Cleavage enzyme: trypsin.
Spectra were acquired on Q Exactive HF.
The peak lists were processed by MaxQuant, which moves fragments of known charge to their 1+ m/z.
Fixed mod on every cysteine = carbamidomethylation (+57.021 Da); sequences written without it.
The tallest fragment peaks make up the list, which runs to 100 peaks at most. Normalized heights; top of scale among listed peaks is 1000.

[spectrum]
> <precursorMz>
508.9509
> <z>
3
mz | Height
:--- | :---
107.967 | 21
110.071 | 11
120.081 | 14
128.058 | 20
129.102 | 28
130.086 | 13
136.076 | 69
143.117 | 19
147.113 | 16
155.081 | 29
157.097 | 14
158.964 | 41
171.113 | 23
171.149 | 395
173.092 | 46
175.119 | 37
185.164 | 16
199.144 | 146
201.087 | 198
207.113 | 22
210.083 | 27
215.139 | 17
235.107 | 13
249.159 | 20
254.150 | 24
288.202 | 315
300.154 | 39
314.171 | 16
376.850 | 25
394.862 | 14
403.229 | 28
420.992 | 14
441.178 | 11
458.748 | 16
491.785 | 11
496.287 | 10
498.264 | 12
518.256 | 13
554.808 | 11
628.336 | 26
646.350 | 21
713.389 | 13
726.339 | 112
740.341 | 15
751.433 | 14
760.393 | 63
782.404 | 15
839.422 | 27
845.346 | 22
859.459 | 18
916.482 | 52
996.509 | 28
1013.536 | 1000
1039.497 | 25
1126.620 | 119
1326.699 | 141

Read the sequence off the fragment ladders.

Charge 3+ and m/z 508.9509 put the neutral mass of the precursor at 1523.831 Da.

In the y series, reading runs from the C-terminus and begins at water plus a proton (19.018):
y1 175.119: +156.101 = R
y2 288.202: +113.083 = L/I
y3 403.229: +115.027 = D
y4 518.256: +115.027 = D
y5 646.350: +128.094 = K
y6 760.393: +114.043 = N
y7 859.459: +99.066 = V
y8 916.482: +57.023 = G
y9 1013.536: +97.054 = P
y10 1126.620: +113.084 = L/I
y12 1326.699: +200.079 = tentatively A + E, order unknown
Beyond the last y ion, up to the whole peptide (MH+): 198.14 = tentatively V + V

From these steps alone: <198.14><200.079>LPGVNKDDLR. Any L could be I.

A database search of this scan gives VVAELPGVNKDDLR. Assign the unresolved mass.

Gap 198.14 -> VV (198.137)
Gap 200.079 -> AE (200.080)
Whole peptide: calculated 1523.831 Da, measured 1523.831.

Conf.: very strong, 99%
Labelled peaks: 1013.536: y9, 171.149: a2, 288.202: y2, 201.087: internal AE, 199.144: b2, 1326.699: y12, 1126.620: y10, 760.393: y6, 916.482: y8, 173.092: internal AE-CO, 300.154: internal VAE, 175.119: y1, 155.081: internal PG, 129.102: internal GV-CO, 996.509: y9-NH3, 403.229: y3, 628.336: y11²⁺, 254.150: internal PGV, 171.113: internal VA, 646.350: y5, 143.117: internal VA-CO, 859.459: y7, 314.171: internal AEL, 458.748: y8²⁺, 157.097: internal GV, 713.389: y13²⁺, 518.256: y4, 498.264: y9-H2O²⁺, 554.808: y10-H2O²⁺, 496.287: internal PGVNK